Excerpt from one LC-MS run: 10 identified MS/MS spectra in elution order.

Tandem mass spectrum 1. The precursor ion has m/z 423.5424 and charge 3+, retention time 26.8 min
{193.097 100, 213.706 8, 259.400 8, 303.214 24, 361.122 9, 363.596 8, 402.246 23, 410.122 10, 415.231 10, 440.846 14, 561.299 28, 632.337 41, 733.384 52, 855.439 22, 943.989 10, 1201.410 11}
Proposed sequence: GYDSLTAEEKR
Estimated confidence: highly likely
Protein match: Membrane protein, putative (CT2221, Q8KAE2)
Fragment assignments:
{193.097 100 [a2], 213.706 8 [unknown], 259.400 8 [unknown], 303.214 24 [y2], 361.122 9 [unknown], 363.596 8 [unknown], 402.246 23 [unknown], 410.122 10 [unknown], 415.231 10 [y3-NH3], 440.846 14 [unknown], 561.299 28 [y4], 632.337 41 [y5], 733.384 52 [y6], 855.439 22 [unknown], 943.989 10 [unknown], 1201.410 11 [unknown]}

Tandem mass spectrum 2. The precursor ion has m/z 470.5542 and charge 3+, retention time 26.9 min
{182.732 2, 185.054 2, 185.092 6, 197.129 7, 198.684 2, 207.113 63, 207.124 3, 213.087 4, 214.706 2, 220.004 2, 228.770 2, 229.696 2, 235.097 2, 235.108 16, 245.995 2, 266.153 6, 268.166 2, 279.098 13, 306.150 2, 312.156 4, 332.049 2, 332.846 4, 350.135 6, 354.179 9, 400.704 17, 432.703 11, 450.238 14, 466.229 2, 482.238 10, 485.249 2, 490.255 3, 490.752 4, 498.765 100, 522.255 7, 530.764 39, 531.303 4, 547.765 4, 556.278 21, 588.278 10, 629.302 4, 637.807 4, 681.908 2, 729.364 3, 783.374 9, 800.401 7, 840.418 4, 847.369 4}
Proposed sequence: AYDPVAM[+15.9949]DEARR
Estimated confidence: highly likely
Protein match: UDP-glucose 6-dehydrogenase (CT1177, Q8KD77)
Fragment assignments:
{182.732 2 [unknown], 185.054 2 [unknown], 185.092 6 [unknown], 197.129 7 [unknown], 198.684 2 [unknown], 207.113 63 [a2], 207.124 3 [unknown], 213.087 4 [unknown], 214.706 2 [unknown], 220.004 2 [unknown], 228.770 2 [unknown], 229.696 2 [unknown], 235.097 2 [unknown], 235.108 16 [b2], 245.995 2 [unknown], 266.153 6 [y4^2], 268.166 2 [internal-PVA], 279.098 13 [unknown], 306.150 2 [unknown], 312.156 4 [internal-DPV], 332.049 2 [unknown], 332.846 4 [unknown], 350.135 6 [b3], 354.179 9 [y9^3], 400.704 17 [y7-CH4SO^2], 432.703 11 [y7^2], 450.238 14 [y8-CH4SO^2], 466.229 2 [unknown], 482.238 10 [y8^2], 485.249 2 [unknown], 490.255 3 [unknown], 490.752 4 [unknown], 498.765 100 [y9-CH4SO^2], 522.255 7 [y9-NH3^2], 530.764 39 [y9^2], 531.303 4 [y4], 547.765 4 [unknown], 556.278 21 [y10-CH4SO^2], 588.278 10 [y10^2], 629.302 4 [y5-NH3], 637.807 4 [unknown], 681.908 2 [unknown], 729.364 3 [y6-CH4SO], 783.374 9 [unknown], 800.401 7 [y7-CH4SO], 840.418 4 [unknown], 847.369 4 [y7-NH3]}

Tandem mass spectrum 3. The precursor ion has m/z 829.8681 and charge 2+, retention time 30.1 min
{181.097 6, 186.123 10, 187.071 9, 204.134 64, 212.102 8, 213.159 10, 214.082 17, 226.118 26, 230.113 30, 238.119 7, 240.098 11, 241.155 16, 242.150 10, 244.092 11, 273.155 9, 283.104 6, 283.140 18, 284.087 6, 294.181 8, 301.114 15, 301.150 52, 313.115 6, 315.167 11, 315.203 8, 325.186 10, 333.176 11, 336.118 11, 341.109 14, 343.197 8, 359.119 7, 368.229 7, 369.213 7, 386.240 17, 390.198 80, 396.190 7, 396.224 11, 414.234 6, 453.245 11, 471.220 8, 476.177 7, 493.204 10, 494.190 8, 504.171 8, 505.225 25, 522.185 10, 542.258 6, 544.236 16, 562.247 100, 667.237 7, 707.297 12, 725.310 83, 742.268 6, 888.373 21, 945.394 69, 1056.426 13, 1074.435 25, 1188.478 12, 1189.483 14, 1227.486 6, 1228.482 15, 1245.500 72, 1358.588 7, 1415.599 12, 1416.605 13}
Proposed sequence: ATAGLGNEGYYGDGEGK
Estimated confidence: almost certain
Protein match: Uncharacterized protein (CT0984, Q8KDR1)
Fragment assignments:
{181.097 6 [unknown], 186.123 10 [y2-H2O], 187.071 9 [internal-EG], 204.134 64 [y2], 212.102 8 [internal-TAG-H2O], 213.159 10 [unknown], 214.082 17 [unknown], 226.118 26 [b3-H2O], 230.113 30 [internal-TAG], 238.119 7 [unknown], 240.098 11 [unknown], 241.155 16 [unknown], 242.150 10 [internal-AGL], 244.092 11 [internal-NE], 273.155 9 [a4], 283.104 6 [internal-GNE-H2O], 283.140 18 [b4-H2O], 284.087 6 [unknown], 294.181 8 [unknown], 301.114 15 [internal-GNE], 301.150 52 [b4], 313.115 6 [unknown], 315.167 11 [y3-H2O], 315.203 8 [unknown], 325.186 10 [unknown], 333.176 11 [y3], 336.118 11 [internal-YGD], 341.109 14 [unknown], 343.197 8 [internal-TAGL], 359.119 7 [internal-GDGE], 368.229 7 [unknown], 369.213 7 [unknown], 386.240 17 [a5], 390.198 80 [y4], 396.190 7 [unknown], 396.224 11 [b5-H2O], 414.234 6 [b5], 453.245 11 [b6-H2O], 471.220 8 [unknown], 476.177 7 [unknown], 493.204 10 [unknown], 494.190 8 [unknown], 504.171 8 [unknown], 505.225 25 [y5], 522.185 10 [unknown], 542.258 6 [unknown], 544.236 16 [y6-H2O], 562.247 100 [y6], 667.237 7 [unknown], 707.297 12 [y7-H2O], 725.310 83 [y7], 742.268 6 [unknown], 888.373 21 [y8], 945.394 69 [y9], 1056.426 13 [y10-H2O], 1074.435 25 [y10], 1188.478 12 [y11], 1189.483 14 [y11 13C], 1227.486 6 [y12-H2O], 1228.482 15 [y12-NH3], 1245.500 72 [y12], 1358.588 7 [y13], 1415.599 12 [y14], 1416.605 13 [y14 13C]}

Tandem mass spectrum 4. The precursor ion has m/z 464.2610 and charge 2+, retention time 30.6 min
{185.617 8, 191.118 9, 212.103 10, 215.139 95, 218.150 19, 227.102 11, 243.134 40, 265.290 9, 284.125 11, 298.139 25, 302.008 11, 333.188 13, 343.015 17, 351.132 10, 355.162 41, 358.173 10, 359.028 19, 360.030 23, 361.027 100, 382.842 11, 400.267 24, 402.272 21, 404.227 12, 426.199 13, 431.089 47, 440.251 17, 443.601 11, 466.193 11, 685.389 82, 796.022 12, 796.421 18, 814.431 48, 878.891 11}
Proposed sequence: IEGPEAIAK
Estimated confidence: almost certain
Protein match: Pyridoxal phosphate biosynthetic protein PdxA (pdxA, Q8KEU1)
Fragment assignments:
{185.617 8 [unknown], 191.118 9 [unknown], 212.103 10 [unknown], 215.139 95 [a2], 218.150 19 [y2], 227.102 11 [unknown], 243.134 40 [b2], 265.290 9 [unknown], 284.125 11 [internal-EGP], 298.139 25 [internal-PEA], 302.008 11 [unknown], 333.188 13 [unknown], 343.015 17 [unknown], 351.132 10 [unknown], 355.162 41 [internal-GPEA], 358.173 10 [unknown], 359.028 19 [unknown], 360.030 23 [unknown], 361.027 100 [unknown], 382.842 11 [unknown], 400.267 24 [unknown], 402.272 21 [y4], 404.227 12 [unknown], 426.199 13 [unknown], 431.089 47 [unknown], 440.251 17 [unknown], 443.601 11 [unknown], 466.193 11 [unknown], 685.389 82 [y7], 796.022 12 [unknown], 796.421 18 [y8-H2O], 814.431 48 [y8], 878.891 11 [unknown]}

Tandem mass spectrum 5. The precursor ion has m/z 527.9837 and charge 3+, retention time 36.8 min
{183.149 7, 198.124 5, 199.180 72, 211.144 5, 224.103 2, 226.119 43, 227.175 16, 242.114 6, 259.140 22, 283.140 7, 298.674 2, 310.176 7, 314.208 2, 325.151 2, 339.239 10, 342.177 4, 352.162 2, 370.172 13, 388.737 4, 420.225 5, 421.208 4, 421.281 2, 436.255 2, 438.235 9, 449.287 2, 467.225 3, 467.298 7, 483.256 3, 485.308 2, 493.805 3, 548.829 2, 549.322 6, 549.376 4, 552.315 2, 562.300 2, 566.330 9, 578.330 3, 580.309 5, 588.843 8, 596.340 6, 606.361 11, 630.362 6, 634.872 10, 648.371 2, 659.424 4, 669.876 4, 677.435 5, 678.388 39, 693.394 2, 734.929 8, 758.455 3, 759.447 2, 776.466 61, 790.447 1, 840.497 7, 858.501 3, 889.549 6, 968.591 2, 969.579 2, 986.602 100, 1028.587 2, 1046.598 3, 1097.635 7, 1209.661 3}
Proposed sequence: IISGPQPLPLKQYK
Estimated confidence: almost certain
Protein match: Cytochrome b6-f complex iron-sulfur subunit (petC, Q9F722)
Fragment assignments:
{183.149 7 [internal-PL-CO], 198.124 5 [internal-PQ-CO], 199.180 72 [a2], 211.144 5 [internal-PL], 224.103 2 [internal-SGP-H2O], 226.119 43 [internal-PQ], 227.175 16 [b2], 242.114 6 [internal-SGP], 259.140 22 [unknown], 283.140 7 [internal-GPQ], 298.674 2 [unknown], 310.176 7 [y2], 314.208 2 [b3], 325.151 2 [unknown], 339.239 10 [internal-PLK], 342.177 4 [unknown], 352.162 2 [unknown], 370.172 13 [internal-SGPQ], 388.737 4 [y6^2], 420.225 5 [y3-H2O], 421.208 4 [y3-NH3], 421.281 2 [internal-PLPL], 436.255 2 [internal-PQPL], 438.235 9 [y3], 449.287 2 [unknown], 467.225 3 [unknown], 467.298 7 [internal-PLKQ], 483.256 3 [unknown], 485.308 2 [unknown], 493.805 3 [y8^2], 548.829 2 [unknown], 549.322 6 [y9-NH3^2], 549.376 4 [internal-PLPLK], 552.315 2 [unknown], 562.300 2 [unknown], 566.330 9 [y4], 578.330 3 [b6-H2O], 580.309 5 [unknown], 588.843 8 [unknown], 596.340 6 [b6], 606.361 11 [y10^2], 630.362 6 [internal-PLKQY], 634.872 10 [y11^2], 648.371 2 [unknown], 659.424 4 [unknown], 669.876 4 [y12-NH3^2], 677.435 5 [internal-PLPLKQ], 678.388 39 [y12^2], 693.394 2 [b7], 734.929 8 [y13^2], 758.455 3 [unknown], 759.447 2 [y6-NH3], 776.466 61 [y6], 790.447 1 [unknown], 840.497 7 [unknown], 858.501 3 [unknown], 889.549 6 [y7], 968.591 2 [unknown], 969.579 2 [y8-NH3], 986.602 100 [y8], 1028.587 2 [unknown], 1046.598 3 [unknown], 1097.635 7 [y9-NH3], 1209.661 3 [unknown]}

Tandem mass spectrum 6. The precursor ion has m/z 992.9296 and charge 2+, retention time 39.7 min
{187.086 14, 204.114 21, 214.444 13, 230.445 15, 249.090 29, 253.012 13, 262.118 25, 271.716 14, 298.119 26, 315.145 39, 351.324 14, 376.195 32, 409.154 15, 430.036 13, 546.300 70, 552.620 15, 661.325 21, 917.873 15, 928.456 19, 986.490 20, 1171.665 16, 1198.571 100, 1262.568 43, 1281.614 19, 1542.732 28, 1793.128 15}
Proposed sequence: WQFNM[+15.9949]PDEM[+15.9949]LDAVSNR
Estimated confidence: highly likely
Protein match: Transcriptional regulator, ArsR family (CT0646, Q8KEP0)
Fragment assignments:
{187.086 14 [unknown], 204.114 21 [unknown], 214.444 13 [unknown], 230.445 15 [unknown], 249.090 29 [unknown], 253.012 13 [unknown], 262.118 25 [unknown], 271.716 14 [unknown], 298.119 26 [b2-NH3], 315.145 39 [b2], 351.324 14 [unknown], 376.195 32 [y3], 409.154 15 [internal-FNM[+15.9949]], 430.036 13 [unknown], 546.300 70 [y5], 552.620 15 [unknown], 661.325 21 [y6], 917.873 15 [unknown], 928.456 19 [unknown], 986.490 20 [y9-CH4SO], 1171.665 16 [unknown], 1198.571 100 [y11-CH4SO], 1262.568 43 [y11], 1281.614 19 [unknown], 1542.732 28 [unknown], 1793.128 15 [unknown]}

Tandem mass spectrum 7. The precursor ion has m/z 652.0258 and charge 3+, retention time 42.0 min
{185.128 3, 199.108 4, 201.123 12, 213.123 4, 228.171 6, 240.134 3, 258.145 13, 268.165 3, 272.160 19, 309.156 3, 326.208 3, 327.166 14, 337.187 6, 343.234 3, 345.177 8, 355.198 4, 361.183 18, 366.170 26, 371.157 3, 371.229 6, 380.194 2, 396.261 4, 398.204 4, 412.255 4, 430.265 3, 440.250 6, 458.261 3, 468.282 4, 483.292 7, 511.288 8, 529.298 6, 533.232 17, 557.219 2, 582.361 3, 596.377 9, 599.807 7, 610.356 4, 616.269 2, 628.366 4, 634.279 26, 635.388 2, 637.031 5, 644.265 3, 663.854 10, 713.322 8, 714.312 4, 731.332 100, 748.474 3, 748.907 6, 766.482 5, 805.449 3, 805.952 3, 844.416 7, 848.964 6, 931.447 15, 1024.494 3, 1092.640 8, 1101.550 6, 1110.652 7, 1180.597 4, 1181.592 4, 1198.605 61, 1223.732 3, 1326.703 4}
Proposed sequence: SGLSLAVKPGISLPTGDADR
Estimated confidence: almost certain
Protein match: Transporter (CT0395, Q8KFD2)
Fragment assignments:
{185.128 3 [internal-LA], 199.108 4 [internal-PT], 201.123 12 [internal-LS], 213.123 4 [unknown], 228.171 6 [internal-VK], 240.134 3 [b3-H2O], 258.145 13 [b3], 268.165 3 [internal-PGI], 272.160 19 [internal-SLA], 309.156 3 [unknown], 326.208 3 [unknown], 327.166 14 [b4-H2O], 337.187 6 [unknown], 343.234 3 [unknown], 345.177 8 [b4], 355.198 4 [internal-PGIS], 361.183 18 [y3], 366.170 26 [y7^2], 371.157 3 [internal-PTGD], 371.229 6 [internal-GLSL], 380.194 2 [unknown], 396.261 4 [internal-AVKP], 398.204 4 [unknown], 412.255 4 [unknown], 430.265 3 [a5], 440.250 6 [b5-H2O], 458.261 3 [b5], 468.282 4 [internal-PGISL], 483.292 7 [unknown], 511.288 8 [b6-H2O], 529.298 6 [b6], 533.232 17 [y5], 557.219 2 [internal-PTGDAD], 582.361 3 [unknown], 596.377 9 [unknown], 599.807 7 [y12^2], 610.356 4 [b7-H2O], 616.269 2 [y6-H2O], 628.366 4 [b7], 634.279 26 [y6], 635.388 2 [unknown], 637.031 5 [unknown], 644.265 3 [unknown], 663.854 10 [y13^2], 713.322 8 [y7-H2O], 714.312 4 [y7-NH3], 731.332 100 [y7], 748.474 3 [unknown], 748.907 6 [y15^2], 766.482 5 [unknown], 805.449 3 [y16^2], 805.952 3 [y16^2 13C], 844.416 7 [y8], 848.964 6 [y17^2], 931.447 15 [y9], 1024.494 3 [unknown], 1092.640 8 [b12-H2O], 1101.550 6 [y11], 1110.652 7 [b12], 1180.597 4 [y12-H2O], 1181.592 4 [y12-H2O 13C], 1198.605 61 [y12], 1223.732 3 [b13], 1326.703 4 [y13]}

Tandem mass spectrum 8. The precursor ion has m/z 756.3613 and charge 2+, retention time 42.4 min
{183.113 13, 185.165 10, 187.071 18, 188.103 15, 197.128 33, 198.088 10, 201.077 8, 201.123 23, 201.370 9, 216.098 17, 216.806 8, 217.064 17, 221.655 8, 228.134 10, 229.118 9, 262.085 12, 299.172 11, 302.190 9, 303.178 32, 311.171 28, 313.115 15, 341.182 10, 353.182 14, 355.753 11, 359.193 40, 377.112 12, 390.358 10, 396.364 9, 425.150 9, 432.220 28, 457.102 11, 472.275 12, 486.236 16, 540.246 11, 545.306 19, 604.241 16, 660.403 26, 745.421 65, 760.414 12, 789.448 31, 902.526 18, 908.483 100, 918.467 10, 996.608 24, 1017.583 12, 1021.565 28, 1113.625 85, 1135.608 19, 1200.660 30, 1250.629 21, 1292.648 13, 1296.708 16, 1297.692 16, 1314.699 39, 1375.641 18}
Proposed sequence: M[+15.9949]NDNLYSLIEQR
Estimated confidence: almost certain
Protein match: Methionine synthase (metH, Q8KBD1)
Fragment assignments:
{183.113 13 [unknown], 185.165 10 [unknown], 187.071 18 [unknown], 188.103 15 [unknown], 197.128 33 [unknown], 198.088 10 [b2-CH4SO], 201.077 8 [unknown], 201.123 23 [unknown], 201.370 9 [unknown], 216.098 17 [unknown], 216.806 8 [unknown], 217.064 17 [unknown], 221.655 8 [unknown], 228.134 10 [unknown], 229.118 9 [unknown], 262.085 12 [b2], 299.172 11 [unknown], 302.190 9 [unknown], 303.178 32 [y2], 311.171 28 [unknown], 313.115 15 [b3-CH4SO], 341.182 10 [unknown], 353.182 14 [unknown], 355.753 11 [unknown], 359.193 40 [unknown], 377.112 12 [b3], 390.358 10 [unknown], 396.364 9 [unknown], 425.150 9 [unknown], 432.220 28 [y3], 457.102 11 [unknown], 472.275 12 [unknown], 486.236 16 [unknown], 540.246 11 [unknown], 545.306 19 [y4], 604.241 16 [b5], 660.403 26 [unknown], 745.421 65 [y6], 760.414 12 [unknown], 789.448 31 [unknown], 902.526 18 [unknown], 908.483 100 [y7], 918.467 10 [unknown], 996.608 24 [unknown], 1017.583 12 [unknown], 1021.565 28 [y8], 1113.625 85 [unknown], 1135.608 19 [y9], 1200.660 30 [unknown], 1250.629 21 [y10], 1292.648 13 [unknown], 1296.708 16 [unknown], 1297.692 16 [unknown], 1314.699 39 [unknown], 1375.641 18 [unknown]}
Probable second peptide in the scan: NTGDGAGILIQIPDK, 2+, precursor 756.41. Ions: b2 216.098, y3 359.193, y4 472.275, y9 996.608, y13 1296.708

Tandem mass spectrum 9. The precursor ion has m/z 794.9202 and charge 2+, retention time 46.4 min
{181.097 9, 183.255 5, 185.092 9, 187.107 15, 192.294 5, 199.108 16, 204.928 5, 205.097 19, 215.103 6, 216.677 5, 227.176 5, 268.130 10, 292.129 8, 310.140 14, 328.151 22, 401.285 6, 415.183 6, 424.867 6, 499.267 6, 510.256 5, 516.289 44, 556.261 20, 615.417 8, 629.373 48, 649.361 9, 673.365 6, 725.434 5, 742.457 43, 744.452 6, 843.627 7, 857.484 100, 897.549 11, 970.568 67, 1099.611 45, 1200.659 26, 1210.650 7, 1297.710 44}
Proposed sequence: GFSPTEIDIIGNVAR
Estimated confidence: almost certain
Protein match: Exopolyphosphatase, putative (CT1713, Q8KBS0)
Fragment assignments:
{181.097 9 [internal-PT-H2O], 183.255 5 [unknown], 185.092 9 [internal-SP], 187.107 15 [unknown], 192.294 5 [unknown], 199.108 16 [internal-PT], 204.928 5 [unknown], 205.097 19 [b2], 215.103 6 [unknown], 216.677 5 [unknown], 227.176 5 [internal-II], 268.130 10 [unknown], 292.129 8 [b3], 310.140 14 [internal-PTE-H2O], 328.151 22 [internal-PTE], 401.285 6 [unknown], 415.183 6 [internal-SPTE], 424.867 6 [unknown], 499.267 6 [y5-NH3], 510.256 5 [unknown], 516.289 44 [y5], 556.261 20 [internal-PTEID], 615.417 8 [unknown], 629.373 48 [y6], 649.361 9 [y12^2], 673.365 6 [unknown], 725.434 5 [y7-NH3], 742.457 43 [y7], 744.452 6 [unknown], 843.627 7 [unknown], 857.484 100 [y8], 897.549 11 [unknown], 970.568 67 [y9], 1099.611 45 [y10], 1200.659 26 [y11], 1210.650 7 [unknown], 1297.710 44 [y12]}

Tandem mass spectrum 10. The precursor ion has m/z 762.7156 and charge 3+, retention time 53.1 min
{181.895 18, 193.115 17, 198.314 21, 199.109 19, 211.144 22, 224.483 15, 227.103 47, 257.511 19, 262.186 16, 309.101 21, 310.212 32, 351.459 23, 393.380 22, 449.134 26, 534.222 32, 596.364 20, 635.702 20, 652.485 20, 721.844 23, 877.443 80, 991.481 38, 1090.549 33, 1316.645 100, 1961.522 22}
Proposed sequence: M[+15.9949]DEGIPLVVPEVNPETIFDR
Estimated confidence: highly likely
Protein match: Aspartate-semialdehyde dehydrogenase (asd, Q8KB62)
Fragment assignments:
{181.895 18 [unknown], 193.115 17 [unknown], 198.314 21 [unknown], 199.109 19 [unknown], 211.144 22 [unknown], 224.483 15 [unknown], 227.103 47 [unknown], 257.511 19 [unknown], 262.186 16 [unknown], 309.101 21 [unknown], 310.212 32 [internal-PLV], 351.459 23 [unknown], 393.380 22 [unknown], 449.134 26 [b4], 534.222 32 [unknown], 596.364 20 [unknown], 635.702 20 [unknown], 652.485 20 [unknown], 721.844 23 [unknown], 877.443 80 [y7], 991.481 38 [y8], 1090.549 33 [y9], 1316.645 100 [y11], 1961.522 22 [unknown]}

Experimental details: The biological material was derived from Chlorobaculum tepidum TLS. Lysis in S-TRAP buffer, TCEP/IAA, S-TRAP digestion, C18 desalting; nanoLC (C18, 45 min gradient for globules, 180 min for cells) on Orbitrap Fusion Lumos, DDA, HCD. Sample conditions: material: extracellular sulfur globules; time: 20 hours post incubation. Digestion enzyme: trypsin. The method of fragmentation was HCD.